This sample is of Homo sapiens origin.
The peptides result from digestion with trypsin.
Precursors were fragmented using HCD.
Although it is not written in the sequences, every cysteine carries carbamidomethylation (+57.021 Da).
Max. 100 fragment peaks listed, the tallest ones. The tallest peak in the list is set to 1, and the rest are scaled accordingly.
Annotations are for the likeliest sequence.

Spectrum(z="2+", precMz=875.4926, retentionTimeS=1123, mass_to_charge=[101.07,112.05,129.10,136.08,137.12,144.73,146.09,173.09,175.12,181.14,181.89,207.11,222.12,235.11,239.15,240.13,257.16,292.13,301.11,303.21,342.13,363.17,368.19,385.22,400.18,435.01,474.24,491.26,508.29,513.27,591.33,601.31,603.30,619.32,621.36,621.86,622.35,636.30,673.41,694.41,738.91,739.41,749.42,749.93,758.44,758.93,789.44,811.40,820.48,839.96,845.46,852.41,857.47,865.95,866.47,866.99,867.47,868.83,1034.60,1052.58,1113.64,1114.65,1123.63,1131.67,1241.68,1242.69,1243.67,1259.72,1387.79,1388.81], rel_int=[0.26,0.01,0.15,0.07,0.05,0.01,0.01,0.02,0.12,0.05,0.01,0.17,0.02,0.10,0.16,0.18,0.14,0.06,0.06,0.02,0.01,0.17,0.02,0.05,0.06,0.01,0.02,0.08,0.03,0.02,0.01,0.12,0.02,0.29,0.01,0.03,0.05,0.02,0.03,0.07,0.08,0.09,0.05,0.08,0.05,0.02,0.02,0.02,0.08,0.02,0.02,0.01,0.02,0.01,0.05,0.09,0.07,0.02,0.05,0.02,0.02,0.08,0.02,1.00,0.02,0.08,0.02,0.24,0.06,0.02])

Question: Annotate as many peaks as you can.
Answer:
101.07	immonium Q
136.08	immonium Y
175.12	y(1)+
207.11	a(2)+
235.11	b(2)+
257.16	int(QK)
292.13	int(YQ)
303.21	y(2)+
363.17	b(3)+
385.22	int(QKQ)
474.24	b(4)-NH3+
491.26	b(4)+
591.33	a(5)+
601.31	b(5)-H2O+
619.32	b(5)+
621.36	y(10)-H2O++
621.86	y(10)-NH3++
673.41	y(5)+
694.41	y(11)++
749.42	y(12)-H2O++
749.93	y(12)-NH3++
758.44	y(12)++
820.48	y(6)+
839.96	y(13)++
866.47	parent-H2O++
866.99	parent-NH3++
1034.60	y(8)+
1113.64	y(9)-H2O+
1114.65	y(9)-NH3+
1131.67	y(9)+
1242.69	y(10)-NH3+
1259.72	y(10)+
1387.79	y(11)+

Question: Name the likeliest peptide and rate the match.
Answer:
1) AYQKQPTIFQNKKR | 99%

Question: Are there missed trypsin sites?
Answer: Number missed: 3, directly after K4, K12 and K13.

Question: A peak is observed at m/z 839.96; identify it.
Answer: The ion at m/z 839.96 is y(13)++, corresponding to the last 13 residues (YQKQPTIFQNKKR), charge 2+.